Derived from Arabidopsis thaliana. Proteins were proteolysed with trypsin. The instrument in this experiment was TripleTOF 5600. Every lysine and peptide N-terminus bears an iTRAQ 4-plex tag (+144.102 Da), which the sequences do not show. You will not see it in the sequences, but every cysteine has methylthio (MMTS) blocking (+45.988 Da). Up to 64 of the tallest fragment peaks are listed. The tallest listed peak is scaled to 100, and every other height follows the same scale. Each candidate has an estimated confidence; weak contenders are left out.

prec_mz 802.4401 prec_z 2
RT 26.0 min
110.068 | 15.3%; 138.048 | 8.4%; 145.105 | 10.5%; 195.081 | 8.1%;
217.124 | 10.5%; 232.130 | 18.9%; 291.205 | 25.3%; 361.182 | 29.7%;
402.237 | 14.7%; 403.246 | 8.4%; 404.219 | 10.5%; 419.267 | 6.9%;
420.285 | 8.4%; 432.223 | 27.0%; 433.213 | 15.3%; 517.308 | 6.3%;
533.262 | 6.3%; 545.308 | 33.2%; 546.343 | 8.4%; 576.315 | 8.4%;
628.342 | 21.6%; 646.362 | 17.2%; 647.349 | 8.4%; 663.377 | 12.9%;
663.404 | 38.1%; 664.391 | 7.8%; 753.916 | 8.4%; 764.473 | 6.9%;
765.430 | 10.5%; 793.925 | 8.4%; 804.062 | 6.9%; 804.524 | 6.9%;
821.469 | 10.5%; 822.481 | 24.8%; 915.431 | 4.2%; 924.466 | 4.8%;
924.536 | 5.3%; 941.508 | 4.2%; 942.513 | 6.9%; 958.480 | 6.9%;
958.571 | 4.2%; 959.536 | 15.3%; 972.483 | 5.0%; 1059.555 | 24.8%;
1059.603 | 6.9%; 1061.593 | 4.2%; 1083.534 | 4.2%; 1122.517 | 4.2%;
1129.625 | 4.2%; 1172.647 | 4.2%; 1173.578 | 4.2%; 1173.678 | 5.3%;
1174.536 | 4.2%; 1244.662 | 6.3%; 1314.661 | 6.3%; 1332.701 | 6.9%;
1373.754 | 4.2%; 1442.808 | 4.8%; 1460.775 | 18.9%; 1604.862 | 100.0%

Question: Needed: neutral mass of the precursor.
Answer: Taking the proton mass 1.00728 off the m/z and then multiplying by 2 gives 1602.866 Da.

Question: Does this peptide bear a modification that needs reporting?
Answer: No modifications to list.

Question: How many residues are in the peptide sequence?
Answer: The peptide has 12 residues.

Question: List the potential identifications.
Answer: SEAITHGTPFQK
Chance of being right: 99%

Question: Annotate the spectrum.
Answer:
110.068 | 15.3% [unassigned]; 138.048 | 8.4% [unassigned]; 145.105 | 10.5% [unassigned]; 195.081 | 8.1% [unassigned];
217.124 | 10.5% [unassigned]; 232.130 | 18.9% [unassigned]; 291.205 | 25.3% [unassigned]; 361.182 | 29.7% [b2];
402.237 | 14.7% [y6-H2O++]; 403.246 | 8.4% [unassigned]; 404.219 | 10.5% [a3]; 419.267 | 6.9% [y2];
420.285 | 8.4% [unassigned]; 432.223 | 27.0% [b3]; 433.213 | 15.3% [unassigned]; 517.308 | 6.3% [unassigned];
533.262 | 6.3% [unassigned]; 545.308 | 33.2% [b4]; 546.343 | 8.4% [unassigned]; 576.315 | 8.4% [unassigned];
628.342 | 21.6% [b5-H2O]; 646.362 | 17.2% [b5]; 647.349 | 8.4% [unassigned]; 663.377 | 12.9% [unassigned];
663.404 | 38.1% [y4]; 664.391 | 7.8% [unassigned]; 753.916 | 8.4% [unassigned]; 764.473 | 6.9% [unassigned];
765.430 | 10.5% [unassigned]; 793.925 | 8.4% [parent-NH3++]; 804.062 | 6.9% [unassigned]; 804.524 | 6.9% [unassigned];
821.469 | 10.5% [y6]; 822.481 | 24.8% [unassigned]; 915.431 | 4.2% [unassigned]; 924.466 | 4.8% [unassigned];
924.536 | 5.3% [unassigned]; 941.508 | 4.2% [y7-NH3]; 942.513 | 6.9% [unassigned]; 958.480 | 6.9% [unassigned];
958.571 | 4.2% [unassigned]; 959.536 | 15.3% [unassigned]; 972.483 | 5.0% [unassigned]; 1059.555 | 24.8% [y8];
1059.603 | 6.9% [unassigned]; 1061.593 | 4.2% [unassigned]; 1083.534 | 4.2% [unassigned]; 1122.517 | 4.2% [unassigned];
1129.625 | 4.2% [unassigned]; 1172.647 | 4.2% [y9]; 1173.578 | 4.2% [unassigned]; 1173.678 | 5.3% [unassigned];
1174.536 | 4.2% [unassigned]; 1244.662 | 6.3% [unassigned]; 1314.661 | 6.3% [unassigned]; 1332.701 | 6.9% [unassigned];
1373.754 | 4.2% [unassigned]; 1442.808 | 4.8% [unassigned]; 1460.775 | 18.9% [unassigned]; 1604.862 | 100.0% [unassigned]

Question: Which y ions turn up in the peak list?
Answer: y2, y4, y6, y8 and y9.

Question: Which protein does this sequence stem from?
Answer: Two pore calcium channel protein 1 (TPC1, Q94KI8), residues 22 to 33 (not unique: other genes encoding it, 3).

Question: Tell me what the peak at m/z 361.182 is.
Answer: The peak at m/z 361.182 is b2: the first 2 residues (SE), charge 1+.